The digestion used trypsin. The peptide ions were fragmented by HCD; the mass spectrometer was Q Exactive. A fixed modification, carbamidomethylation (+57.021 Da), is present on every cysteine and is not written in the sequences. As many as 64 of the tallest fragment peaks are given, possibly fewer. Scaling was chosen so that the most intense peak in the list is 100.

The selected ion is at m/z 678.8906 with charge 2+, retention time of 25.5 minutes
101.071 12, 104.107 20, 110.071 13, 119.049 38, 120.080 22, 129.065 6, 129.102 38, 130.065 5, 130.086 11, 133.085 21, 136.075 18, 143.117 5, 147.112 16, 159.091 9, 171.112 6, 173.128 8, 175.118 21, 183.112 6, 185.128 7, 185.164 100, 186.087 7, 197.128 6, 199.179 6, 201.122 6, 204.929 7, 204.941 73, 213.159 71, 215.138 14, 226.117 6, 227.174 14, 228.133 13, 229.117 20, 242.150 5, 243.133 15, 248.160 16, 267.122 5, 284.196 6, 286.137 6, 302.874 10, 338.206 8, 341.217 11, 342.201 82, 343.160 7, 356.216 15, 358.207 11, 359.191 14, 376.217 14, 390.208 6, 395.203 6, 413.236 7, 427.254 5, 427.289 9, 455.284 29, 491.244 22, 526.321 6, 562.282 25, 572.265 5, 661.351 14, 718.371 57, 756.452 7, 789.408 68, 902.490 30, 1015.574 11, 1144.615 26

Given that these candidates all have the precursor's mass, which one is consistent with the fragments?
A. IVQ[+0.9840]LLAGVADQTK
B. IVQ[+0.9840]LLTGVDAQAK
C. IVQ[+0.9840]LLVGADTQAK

Final answer: A, IVQ[+0.9840]LLAGVADQTK. b and y ion matches: 15 for A, 9 for B and 10 for C.

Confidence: almost certain
Ion assignments: [(101.07, "immonium Q"), (129.07, "int AG"), (129.10, "y1-H2O"), (130.09, "y1-NH3"), (143.12, "int VA-CO"), (147.11, "y1"), (171.11, "int VA"), (185.13, "int LA"), (185.16, "a2"), (199.18, "int LL-CO"), (201.12, "int VQ[+0.9840]-CO"), (213.16, "b2"), (215.14, "int Q[+0.9840]L-CO"), (227.17, "int LL"), (228.13, "int AGV"), (229.12, "int VQ[+0.9840]"), (242.15, "int LAG"), (243.13, "int Q[+0.9840]L"), (248.16, "y2"), (286.14, "int VAD"), (341.22, "int LAGV"), (342.20, "b3"), (343.16, "int GVAD"), (356.22, "int Q[+0.9840]LL"), (358.21, "y3-H2O"), (359.19, "y3-NH3"), (376.22, "y3"), (395.20, "y8(2+)"), (427.25, "int Q[+0.9840]LLA"), (427.29, "a4"), (455.28, "b4"), (491.24, "y4"), (562.28, "y5"), (661.35, "y6"), (718.37, "y7"), (789.41, "y8"), (902.49, "y9"), (1015.57, "y10"), (1144.62, "y11")]